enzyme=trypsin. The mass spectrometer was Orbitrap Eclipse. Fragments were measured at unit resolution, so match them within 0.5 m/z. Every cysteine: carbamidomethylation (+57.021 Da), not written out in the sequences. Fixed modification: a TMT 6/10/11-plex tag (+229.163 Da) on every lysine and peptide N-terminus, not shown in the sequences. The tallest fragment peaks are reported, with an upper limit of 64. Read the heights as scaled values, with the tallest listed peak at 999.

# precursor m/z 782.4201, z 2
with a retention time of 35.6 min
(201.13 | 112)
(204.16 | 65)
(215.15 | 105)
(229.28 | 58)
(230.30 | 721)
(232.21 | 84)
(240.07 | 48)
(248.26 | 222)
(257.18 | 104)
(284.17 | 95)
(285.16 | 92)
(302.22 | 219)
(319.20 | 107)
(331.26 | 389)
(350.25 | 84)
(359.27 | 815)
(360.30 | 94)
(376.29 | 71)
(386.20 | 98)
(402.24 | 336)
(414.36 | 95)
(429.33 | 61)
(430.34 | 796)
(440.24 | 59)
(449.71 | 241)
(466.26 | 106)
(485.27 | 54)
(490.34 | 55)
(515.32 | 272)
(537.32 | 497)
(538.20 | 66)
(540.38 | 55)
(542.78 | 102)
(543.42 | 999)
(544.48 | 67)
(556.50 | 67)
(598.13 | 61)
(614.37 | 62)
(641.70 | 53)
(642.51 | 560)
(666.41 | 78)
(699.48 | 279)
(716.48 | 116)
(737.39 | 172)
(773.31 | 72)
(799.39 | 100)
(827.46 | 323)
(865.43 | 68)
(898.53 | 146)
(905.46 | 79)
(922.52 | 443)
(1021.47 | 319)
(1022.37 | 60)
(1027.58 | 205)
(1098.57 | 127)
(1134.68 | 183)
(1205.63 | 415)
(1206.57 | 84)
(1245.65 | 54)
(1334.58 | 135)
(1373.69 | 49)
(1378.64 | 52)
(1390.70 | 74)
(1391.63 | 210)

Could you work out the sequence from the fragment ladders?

The precursor ion (m/z 782.4201, charge 2+) has a neutral mass of 1562.826 Da.

y ions read from the C-terminal end; the starting point is water plus a proton (19.018):
y2 232.21: +213.19 = tentatively G + R, or N + V, order unknown
y3 319.20: +86.99 = S
y4 466.26: +147.06 = F
y5 537.32: +71.06 = A
y6 666.41: +129.09 = E
y7 737.39: +70.98 = A
y8 865.43: +128.04 = Q
y9 922.52: +57.09 = G
y10 1021.47: +98.95 = V
y11 1134.68: +113.21 = L/I
y12 1205.63: +70.95 = A
Whole peptide (MH+) minus the last y ion: 358.20 = E with the terminal +229.16

With a proton (1.007) as the starting point, the b ladder from the N-terminus reads:
b1 359.27: +358.26 = E with the terminal +229.16
b2 430.34: +71.07 = A
b3 543.42: +113.08 = L/I
b4 642.51: +99.09 = V
b5 699.48: +56.97 = G
b6 827.46: +127.98 = Q
b7 898.53: +71.07 = A
b8 1027.58: +129.05 = E
b9 1098.57: +70.99 = A
b10 1245.65: +147.08 = F
Step from the final b ion to the whole peptide (MH+ - H2O): 300.17 = tentatively H + Y, or N + W, order unknown

Together the steps give EALVGQAEAFS<213.19>, with each open stretch written as its mass. L stands for leucine or isoleucine, which have the same mass.

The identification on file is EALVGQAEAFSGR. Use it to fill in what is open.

213.19: GR, 213.123 by calculation
Total: 1562.826 Da calculated, 1562.826 Da from the precursor.

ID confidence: very high
Assigned peaks:
232.21	y2
319.20	y3
466.26	y4
537.32	y5
666.41	y6
737.39	y7
865.43	y8
922.52	y9
1021.47	y10
1134.68	y11
1205.63	y12
359.27	b1
430.34	b2
543.42	b3
642.51	b4
699.48	b5
827.46	b6
898.53	b7
1027.58	b8
1098.57	b9
1245.65	b10
215.15	y2-17
302.22	y3-17
905.46	y9-17
331.26	a1
402.24	a2
515.32	a3
614.37	a4
360.30	b1 isotope
538.20	y5 isotope
544.48	b3 isotope
1022.37	y10 isotope
1206.57	y12 isotope